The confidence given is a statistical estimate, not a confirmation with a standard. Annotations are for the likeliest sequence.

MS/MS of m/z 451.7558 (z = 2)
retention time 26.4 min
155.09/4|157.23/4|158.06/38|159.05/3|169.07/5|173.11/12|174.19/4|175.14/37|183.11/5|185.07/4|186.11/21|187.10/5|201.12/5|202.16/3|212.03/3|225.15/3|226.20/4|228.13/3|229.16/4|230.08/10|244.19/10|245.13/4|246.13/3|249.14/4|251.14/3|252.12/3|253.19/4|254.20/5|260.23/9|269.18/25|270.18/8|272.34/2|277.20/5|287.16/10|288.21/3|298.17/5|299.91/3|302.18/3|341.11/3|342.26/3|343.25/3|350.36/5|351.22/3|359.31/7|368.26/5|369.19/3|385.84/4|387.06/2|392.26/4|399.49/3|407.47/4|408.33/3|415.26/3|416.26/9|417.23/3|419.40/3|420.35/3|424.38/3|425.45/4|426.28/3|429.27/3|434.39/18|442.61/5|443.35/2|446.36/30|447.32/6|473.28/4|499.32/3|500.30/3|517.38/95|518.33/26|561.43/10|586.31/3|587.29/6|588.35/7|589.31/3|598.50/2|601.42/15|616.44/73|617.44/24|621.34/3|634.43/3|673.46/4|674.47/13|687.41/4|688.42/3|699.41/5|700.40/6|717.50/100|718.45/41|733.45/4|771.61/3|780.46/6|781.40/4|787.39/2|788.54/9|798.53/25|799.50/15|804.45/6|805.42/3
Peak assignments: y1 175.14, y3 359.31, y4 446.36, y5 517.38, y6 616.44, y7 717.50, y8 788.54, b2 186.11, b3 287.16, y3-17 342.26, y5-18 499.32, b3-18 269.18, b4-18 368.26, a2 158.06, y4 M+1 447.32, y5 M+1 518.33, y6 M+1 617.44, y7 M+1 718.45
Match: NATVASLAR (very strong)
Modifications: none
Calculated monoisotopic mass: 901.4981 Da
Precursor mass error: -1.2 ppm
Explained intensity: 57%
Bonds covered: 7 of 8
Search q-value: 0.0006
Neutral mass: 901.497 Da

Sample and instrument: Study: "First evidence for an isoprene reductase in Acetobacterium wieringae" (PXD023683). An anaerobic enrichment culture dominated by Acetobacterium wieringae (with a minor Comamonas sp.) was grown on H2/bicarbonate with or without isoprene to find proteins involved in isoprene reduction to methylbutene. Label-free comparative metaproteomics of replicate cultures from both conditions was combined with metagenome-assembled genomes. Recorded for this sample: organism: enrichment culture (Acetobacterium wieringae and Comamonas sp.); material: cells; medium: H2/bicarbonate minimal medium; treatment: no isoprene; time: 10 days. Digested with trypsin. Which instrument and fragmentation? Orbitrap Fusion Lumos and HCD. MS2 resolution: low (0.5 m/z tolerance).